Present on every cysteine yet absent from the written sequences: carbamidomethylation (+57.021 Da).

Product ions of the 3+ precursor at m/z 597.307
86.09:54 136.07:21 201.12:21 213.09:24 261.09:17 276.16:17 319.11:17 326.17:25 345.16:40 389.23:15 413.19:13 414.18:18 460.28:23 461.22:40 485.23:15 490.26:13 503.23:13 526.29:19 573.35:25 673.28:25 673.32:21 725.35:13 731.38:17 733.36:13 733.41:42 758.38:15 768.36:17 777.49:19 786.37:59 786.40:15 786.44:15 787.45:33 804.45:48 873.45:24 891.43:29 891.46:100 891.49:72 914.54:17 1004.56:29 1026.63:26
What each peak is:
| m/z | ion |
|---|---|
| 276.16 | y2 +EK |
| 389.23 | y3 +L |
| 460.28 | y4 +A |
| 573.35 | y5 +L |
| 891.46 | y8 +SAC |
| 1004.56 | y9 +I |
| 261.09 | b2 +ME |
| 461.22 | b4 +LS |
| 673.28 | b6 +PD |
| 786.37 | b7 +L |
| 873.45 | y8-H2O |
| 768.36 | b7-H2O |
| 758.38 | a7 |
| 326.17 | PDL internal |
| 345.16 | ACL internal |
| 526.29 | PDLIS internal |
Top candidate: MELSPDLISACLALEK
How sure: high
Molecular formula: C77H132N18O26S2
Monoisotopic mass: 1788.9002 Da
Intensity explained: 45%
Cleavages seen: 9 of 15
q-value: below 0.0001
Protein: KN motif and ankyrin repeat domain-containing protein 2 (KANK2, Q63ZY3)
Observed mass: 1788.899 Da

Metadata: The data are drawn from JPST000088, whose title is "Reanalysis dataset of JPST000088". Organism(s): Homo sapiens. Proteolysis was carried out with trypsin. Spectra from TripleTOF 5600.